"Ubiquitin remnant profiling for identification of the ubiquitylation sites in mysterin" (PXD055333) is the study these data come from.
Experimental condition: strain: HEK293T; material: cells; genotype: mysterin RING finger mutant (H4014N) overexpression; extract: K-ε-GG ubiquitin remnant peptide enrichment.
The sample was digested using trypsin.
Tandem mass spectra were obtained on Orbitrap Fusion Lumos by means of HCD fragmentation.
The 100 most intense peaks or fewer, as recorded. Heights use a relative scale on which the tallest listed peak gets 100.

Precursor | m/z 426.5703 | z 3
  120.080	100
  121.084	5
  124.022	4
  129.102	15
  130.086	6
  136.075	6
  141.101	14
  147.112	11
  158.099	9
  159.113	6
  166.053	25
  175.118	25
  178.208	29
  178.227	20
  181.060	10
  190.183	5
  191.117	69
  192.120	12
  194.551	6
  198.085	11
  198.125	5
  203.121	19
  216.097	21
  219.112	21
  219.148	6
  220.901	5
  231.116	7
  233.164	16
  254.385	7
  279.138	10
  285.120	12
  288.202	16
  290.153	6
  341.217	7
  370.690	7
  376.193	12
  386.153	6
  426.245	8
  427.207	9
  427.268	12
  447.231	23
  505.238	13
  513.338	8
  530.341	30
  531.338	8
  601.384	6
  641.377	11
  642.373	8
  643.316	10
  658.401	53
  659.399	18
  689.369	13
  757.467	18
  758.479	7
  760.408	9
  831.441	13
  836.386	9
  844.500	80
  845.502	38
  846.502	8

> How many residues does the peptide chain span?
Its length is 10 residues.

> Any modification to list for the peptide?
Yes. What should be reported: a diglycine remnant of ubiquitin on K8.

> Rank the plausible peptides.
AFSQSVQK(+114.04)IR (0.99)

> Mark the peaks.
immonium F	120.08
immonium F M+1	121.08
y(1)	175.12
a(2)	191.12
a(2) M+1	192.12
internal SQ-H2O	198.09
internal SQ	216.10
b(2)	219.11
y(2)	288.20
y(3)	530.34
y(4)-NH3	641.38
y(4)	658.40
y(4) M+1	659.40
y(5)	757.47
y(6)	844.50
y(6) M+1	845.50
y(6) M+2	846.50

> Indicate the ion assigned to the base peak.
m/z 120.080, ion immonium F, the immonium ion of phenylalanine.

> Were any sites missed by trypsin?
No, none.

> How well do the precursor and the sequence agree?
Against the calculated m/z of 426.5702, the error is +0.2 ppm.